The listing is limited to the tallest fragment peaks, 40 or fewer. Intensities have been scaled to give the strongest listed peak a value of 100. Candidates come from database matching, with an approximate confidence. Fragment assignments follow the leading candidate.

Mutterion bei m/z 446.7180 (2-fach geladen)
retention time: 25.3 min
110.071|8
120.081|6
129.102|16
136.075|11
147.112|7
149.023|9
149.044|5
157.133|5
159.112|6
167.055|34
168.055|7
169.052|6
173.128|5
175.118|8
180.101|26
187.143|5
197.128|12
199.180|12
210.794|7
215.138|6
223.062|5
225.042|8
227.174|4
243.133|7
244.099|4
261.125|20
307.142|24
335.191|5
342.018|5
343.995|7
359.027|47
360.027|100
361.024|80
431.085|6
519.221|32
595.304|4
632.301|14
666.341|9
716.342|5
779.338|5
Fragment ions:
* 147.112 = y1+ +K
* 307.142 = y2+ +C[Carbamidomethyl]
* 519.221 = y4+ +PD
* 632.301 = y5+ +I
* 779.338 = y6+ +M[Oxidation]
* 261.125 = b2+ +IM[Oxidation]
* 129.102 = y1-H2O+
* 197.128 = b2-CH4SO+
Candidates:
#1 IM[Oxidation]IPDC[Carbamidomethyl]K (prob. 99%)
Mods: oxidation on M2 and carbamidomethylation on C6; Theoretical neutral mass: 891.4194 Da; Cleavages seen: 5 of 6; From protein: Tubulin-specific chaperone A (LOC116307163, A0A6P8J110); Neutral mass: 891.421 Da; Order taken from the database: P4-D5

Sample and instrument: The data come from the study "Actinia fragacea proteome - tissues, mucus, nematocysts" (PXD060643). Species sampled: Actinia fragacea. Recorded for this sample: extract: SDT buffer protein extract, trypsin digest. Digestion protease: trypsin. MS/MS acquired on Q Exactive HF.